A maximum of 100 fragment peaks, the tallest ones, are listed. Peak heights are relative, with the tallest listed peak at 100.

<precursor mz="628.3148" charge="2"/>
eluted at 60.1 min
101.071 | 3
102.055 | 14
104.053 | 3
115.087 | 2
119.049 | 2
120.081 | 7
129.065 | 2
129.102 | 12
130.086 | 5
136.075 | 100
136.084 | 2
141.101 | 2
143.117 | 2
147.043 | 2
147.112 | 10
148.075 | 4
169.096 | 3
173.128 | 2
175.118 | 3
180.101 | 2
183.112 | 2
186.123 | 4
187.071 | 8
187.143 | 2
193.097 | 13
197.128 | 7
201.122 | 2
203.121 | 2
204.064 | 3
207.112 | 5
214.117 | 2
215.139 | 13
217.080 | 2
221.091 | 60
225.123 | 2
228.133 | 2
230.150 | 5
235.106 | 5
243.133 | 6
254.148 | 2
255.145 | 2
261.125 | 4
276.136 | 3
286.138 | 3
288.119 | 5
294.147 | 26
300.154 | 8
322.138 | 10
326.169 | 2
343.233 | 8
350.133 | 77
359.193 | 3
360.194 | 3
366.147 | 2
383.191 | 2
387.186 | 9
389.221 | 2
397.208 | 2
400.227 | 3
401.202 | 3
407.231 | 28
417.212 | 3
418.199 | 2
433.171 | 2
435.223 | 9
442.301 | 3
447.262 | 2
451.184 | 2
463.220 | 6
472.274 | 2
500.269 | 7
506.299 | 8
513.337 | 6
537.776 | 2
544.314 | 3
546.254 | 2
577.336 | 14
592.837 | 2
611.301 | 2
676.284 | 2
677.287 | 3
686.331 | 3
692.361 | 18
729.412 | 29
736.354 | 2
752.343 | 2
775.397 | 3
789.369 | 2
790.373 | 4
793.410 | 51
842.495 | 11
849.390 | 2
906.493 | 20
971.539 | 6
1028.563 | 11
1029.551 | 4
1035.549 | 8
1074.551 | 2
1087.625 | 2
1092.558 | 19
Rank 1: YGEITDAVIM(+15.99)K
Match confidence: very high
Elemental formula: C55H90N12O19S
Theoretical neutral mass: 1254.6166 Da
Precursor mass error: -1.2 ppm
Backbone bonds with an ion: 10 of 10
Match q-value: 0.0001
Order taken from the database: none
Peak assignments: immonium E = 102.055, immonium M = 104.053, y1-H2O = 129.102, y1-NH3 = 130.086, immonium Y = 136.075, y1 = 147.112, GE internal = 187.071, IT-CO internal = 187.143, a2 = 193.097, IT-H2O internal = 197.128, IT internal = 215.139, TD internal = 217.080, b2 = 221.091, EI-H2O internal = 225.123, y2-CH4SO = 230.150, EI internal = 243.133, IM(+15.99) internal = 261.125, y2-H2O = 276.136, DAV internal = 286.138, TDA internal = 288.119, y2 = 294.147, GEI internal = 300.154, a3 = 322.138, y3-CH4SO = 343.233, b3 = 350.133, VIM(+15.99) internal = 360.194, TDAV internal = 387.186, y3-H2O = 389.221, y7++ = 397.208, GEIT internal = 401.202, y3 = 407.231, a4 = 435.223, y4-CH4SO = 442.301, b4 = 463.220, y4 = 506.299, y5-CH4SO = 513.337, y10-H2O++ = 537.776, b5-H2O = 546.254, y5 = 577.336, y6 = 692.361, y7-CH4SO = 729.412, y7-H2O = 775.397, y7 = 793.410, y8-CH4SO = 842.495, b8 = 849.390, y8 = 906.493, y9-CH4SO = 971.539, y10-CH4SO = 1028.563, y10-H2O = 1074.551, y10 = 1092.558

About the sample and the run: Sample: Marchantia polymorpha. Conditions of this sample: run type: fraction series; material: thallus with rhizoids; pooled conditions: Tak-1, Tak-2, Mpfer-1, Mpmri-1; extract: strong cation exchange fractionation; fraction: SCX fraction 5. The digest was prepared with trypsin. Mass spectrometer: Q Exactive Plus. Fragmentation method: HCD.